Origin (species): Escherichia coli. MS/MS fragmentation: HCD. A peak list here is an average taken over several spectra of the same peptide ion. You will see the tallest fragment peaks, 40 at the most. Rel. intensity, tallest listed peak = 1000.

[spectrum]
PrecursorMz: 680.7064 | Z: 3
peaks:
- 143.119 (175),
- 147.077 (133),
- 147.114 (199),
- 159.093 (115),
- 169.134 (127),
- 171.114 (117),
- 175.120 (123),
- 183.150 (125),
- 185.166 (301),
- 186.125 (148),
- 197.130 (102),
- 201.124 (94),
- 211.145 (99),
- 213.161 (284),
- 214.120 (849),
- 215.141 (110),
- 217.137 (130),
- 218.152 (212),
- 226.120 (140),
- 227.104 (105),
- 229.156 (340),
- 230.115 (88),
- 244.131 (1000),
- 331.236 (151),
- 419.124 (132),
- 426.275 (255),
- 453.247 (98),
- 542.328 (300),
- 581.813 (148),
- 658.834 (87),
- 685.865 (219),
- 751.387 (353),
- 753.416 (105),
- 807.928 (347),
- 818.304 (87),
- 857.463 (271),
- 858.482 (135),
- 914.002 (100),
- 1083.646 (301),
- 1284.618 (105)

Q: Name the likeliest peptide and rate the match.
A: (+43.01)-AVIVIMGDDPKEDLAVLAK
Confidence: near certain, 99%

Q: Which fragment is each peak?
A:
internal AV-CO: 143.12
y1: 147.11
internal AV: 171.11
internal VI-CO: 185.17
a2: 186.13
y2-NH3: 201.12
internal VI: 213.16
b2: 214.12
y2: 218.15
y3: 331.24
internal MGDD: 419.12
b4: 426.28
y10++: 542.33
y13++: 685.87
y14++: 751.39
y15++: 807.93
y16++: 857.46
y17++: 914.00
y10: 1083.65

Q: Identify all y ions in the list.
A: y1, y2, y3, y10, y13, y14, y15, y16 and y17.

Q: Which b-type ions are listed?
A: b2 and b4.

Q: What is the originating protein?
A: Inner membrane lipoprotein DcrB (dcrB, P0AEE1), residues 83 to 101.